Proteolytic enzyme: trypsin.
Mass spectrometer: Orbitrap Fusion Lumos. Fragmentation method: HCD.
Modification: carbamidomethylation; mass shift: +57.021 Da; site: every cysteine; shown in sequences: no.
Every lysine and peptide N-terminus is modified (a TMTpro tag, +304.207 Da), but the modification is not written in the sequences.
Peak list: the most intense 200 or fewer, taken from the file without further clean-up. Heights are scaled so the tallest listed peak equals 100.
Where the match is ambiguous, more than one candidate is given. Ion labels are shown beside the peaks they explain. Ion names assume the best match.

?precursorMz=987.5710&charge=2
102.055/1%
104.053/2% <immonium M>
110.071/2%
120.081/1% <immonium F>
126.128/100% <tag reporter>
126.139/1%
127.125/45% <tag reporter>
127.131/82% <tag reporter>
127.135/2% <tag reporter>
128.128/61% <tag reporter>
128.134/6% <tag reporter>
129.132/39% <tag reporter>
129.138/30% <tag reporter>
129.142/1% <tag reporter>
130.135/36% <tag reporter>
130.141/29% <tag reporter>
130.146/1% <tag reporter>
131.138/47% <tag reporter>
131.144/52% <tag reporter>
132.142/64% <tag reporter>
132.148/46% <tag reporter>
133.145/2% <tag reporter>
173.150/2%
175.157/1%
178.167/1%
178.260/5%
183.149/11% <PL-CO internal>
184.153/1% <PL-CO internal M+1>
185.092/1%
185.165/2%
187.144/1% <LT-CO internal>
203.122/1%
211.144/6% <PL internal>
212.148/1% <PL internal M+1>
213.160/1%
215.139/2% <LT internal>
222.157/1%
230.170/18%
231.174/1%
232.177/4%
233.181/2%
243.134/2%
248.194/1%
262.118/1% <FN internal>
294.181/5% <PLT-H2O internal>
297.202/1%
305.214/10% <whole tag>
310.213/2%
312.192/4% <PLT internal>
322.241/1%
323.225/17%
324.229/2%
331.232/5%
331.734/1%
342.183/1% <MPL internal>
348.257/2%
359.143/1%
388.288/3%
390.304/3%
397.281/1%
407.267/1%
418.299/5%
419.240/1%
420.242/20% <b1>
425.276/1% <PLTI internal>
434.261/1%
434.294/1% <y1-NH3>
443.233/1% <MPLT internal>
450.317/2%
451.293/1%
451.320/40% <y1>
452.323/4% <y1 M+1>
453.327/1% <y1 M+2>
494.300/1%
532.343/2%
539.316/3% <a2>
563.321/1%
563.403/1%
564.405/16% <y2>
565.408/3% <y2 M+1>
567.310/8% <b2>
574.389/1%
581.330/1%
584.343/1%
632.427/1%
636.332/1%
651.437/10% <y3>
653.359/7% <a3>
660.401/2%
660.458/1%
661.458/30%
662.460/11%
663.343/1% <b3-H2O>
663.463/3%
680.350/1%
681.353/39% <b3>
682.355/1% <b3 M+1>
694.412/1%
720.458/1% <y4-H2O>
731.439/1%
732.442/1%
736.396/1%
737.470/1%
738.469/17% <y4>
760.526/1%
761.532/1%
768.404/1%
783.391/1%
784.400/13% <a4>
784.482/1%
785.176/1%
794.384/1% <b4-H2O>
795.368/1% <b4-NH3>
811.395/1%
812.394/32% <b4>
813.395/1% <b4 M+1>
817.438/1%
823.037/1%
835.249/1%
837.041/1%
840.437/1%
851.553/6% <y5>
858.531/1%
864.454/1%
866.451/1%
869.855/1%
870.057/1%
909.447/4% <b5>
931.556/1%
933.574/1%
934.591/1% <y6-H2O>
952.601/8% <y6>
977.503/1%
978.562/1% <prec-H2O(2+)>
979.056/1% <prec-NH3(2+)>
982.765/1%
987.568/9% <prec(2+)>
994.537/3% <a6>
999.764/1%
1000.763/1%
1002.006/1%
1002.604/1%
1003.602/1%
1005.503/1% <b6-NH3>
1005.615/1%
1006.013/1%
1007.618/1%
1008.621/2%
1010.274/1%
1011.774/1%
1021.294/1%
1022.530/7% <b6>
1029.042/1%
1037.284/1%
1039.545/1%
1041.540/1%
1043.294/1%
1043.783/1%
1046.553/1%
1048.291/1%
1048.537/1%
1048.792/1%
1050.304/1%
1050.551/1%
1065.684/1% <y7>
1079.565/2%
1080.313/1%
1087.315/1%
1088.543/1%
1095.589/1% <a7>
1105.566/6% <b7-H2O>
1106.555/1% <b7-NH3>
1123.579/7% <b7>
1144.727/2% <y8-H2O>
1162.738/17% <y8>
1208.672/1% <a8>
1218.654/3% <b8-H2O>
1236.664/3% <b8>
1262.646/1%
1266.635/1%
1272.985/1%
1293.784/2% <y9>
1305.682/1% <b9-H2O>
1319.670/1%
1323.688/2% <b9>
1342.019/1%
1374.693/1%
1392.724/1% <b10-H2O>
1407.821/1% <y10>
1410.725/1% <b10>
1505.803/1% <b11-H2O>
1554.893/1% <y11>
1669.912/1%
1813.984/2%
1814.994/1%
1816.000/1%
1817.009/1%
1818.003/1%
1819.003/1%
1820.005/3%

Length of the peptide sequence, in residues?
Length: 12 residues.

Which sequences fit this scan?
DFNMPLTISSLK
Confidence: 99%
Lower-ranked matches: nothing close

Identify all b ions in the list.
b1, b2, b3, b4, b5, b6, b7, b8, b9 and b10.

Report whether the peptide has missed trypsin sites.
No missed cleavages.

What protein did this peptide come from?
PDZ and LIM domain protein 5 (Pdlim5, Q8CI51), residues 23 to 34.